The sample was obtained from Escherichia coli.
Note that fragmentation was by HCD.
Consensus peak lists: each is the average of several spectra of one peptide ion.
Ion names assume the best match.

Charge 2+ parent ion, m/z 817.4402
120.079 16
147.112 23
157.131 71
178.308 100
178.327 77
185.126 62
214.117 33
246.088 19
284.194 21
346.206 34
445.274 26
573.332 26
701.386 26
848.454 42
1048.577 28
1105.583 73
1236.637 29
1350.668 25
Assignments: 147.112 -> y1, 346.206 -> y3, 445.274 -> y4, 573.332 -> y5, 701.386 -> y6, 848.454 -> y7, 1048.577 -> y9, 1105.583 -> y10, 1236.637 -> y11, 1350.668 -> y12, 185.126 -> b2, 284.194 -> b3, 157.131 -> a2, 214.117 -> internal VN, 246.088 -> internal NM, 120.079 -> immonium F
Possible identities:
- AIVNMGSLFQQVAQK (prob. 0.99)
Calculated monoisotopic mass: 1632.8658 Da
Matched intensity: 76%
Bond coverage: 11 of 14
Protein match: Chaperone protein Skp (skp, P0AEU7)
Organism: Escherichia coli
Order not fixed by the main ion series: A1-I2, S7-L8, A13-Q14